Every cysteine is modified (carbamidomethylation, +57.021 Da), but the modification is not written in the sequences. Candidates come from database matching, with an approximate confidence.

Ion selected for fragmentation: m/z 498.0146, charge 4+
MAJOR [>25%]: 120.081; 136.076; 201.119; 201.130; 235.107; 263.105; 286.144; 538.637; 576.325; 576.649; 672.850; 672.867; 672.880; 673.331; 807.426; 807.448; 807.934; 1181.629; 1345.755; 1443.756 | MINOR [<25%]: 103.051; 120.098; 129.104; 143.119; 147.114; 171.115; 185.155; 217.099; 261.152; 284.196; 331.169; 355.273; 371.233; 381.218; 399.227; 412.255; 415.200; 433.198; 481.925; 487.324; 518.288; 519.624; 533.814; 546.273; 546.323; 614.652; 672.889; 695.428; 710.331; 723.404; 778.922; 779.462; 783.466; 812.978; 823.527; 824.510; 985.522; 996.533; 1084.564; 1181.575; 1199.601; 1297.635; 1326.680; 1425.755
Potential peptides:
1. FDLGLVYDQDKHALLNK (confidence 99%)
Modifications: none
Monoisotopic mass: 1988.0367 Da
Mass error: -3.7 ppm
Observed mass: 1988.029 Da
Stretches of unproven order: Q9-D10, H12-A13
Assigned peaks:
ion	m/z
y1	147.114
y2	261.152
y4	487.324
y6	695.428
y7	823.527
y7^2	412.255
y9^2	533.814
y10	1181.629
y11^2	672.850
y12	1443.756
y12^3	481.925
y13^2	778.922
y13^3	519.624
y14^2	807.426
y14^3	538.637
y15^3	576.325
y16^3	614.652
b2	263.105
b4	433.198
b5	546.273
y1-18	129.104
y11-18	1326.680
y12-18	1425.755
b4-18	415.200
a2	235.107
internal LG-28	143.119
internal LG	171.115
internal LGL	284.196
internal DLG	286.144
internal DLGL	399.227
imm F	120.081
imm Y	136.076
y15^3 M+1	576.649

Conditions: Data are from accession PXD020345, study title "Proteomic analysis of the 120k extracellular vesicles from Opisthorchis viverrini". In terms of species, the sample is from Opisthorchis viverrini. Vesicles from adult fluke culture medium purified by ultracentrifugation and an iodixanol gradient; trypsin shaving, sonication cargo release, Triton/SDS membrane solubilisation; in-gel digestion (5 slices); Eksigent nanoLC C18, TripleTOF 6600, positive mode, information-dependent acquisition. Protein cleavage by trypsin. Instrument of acquisition: TripleTOF 6600.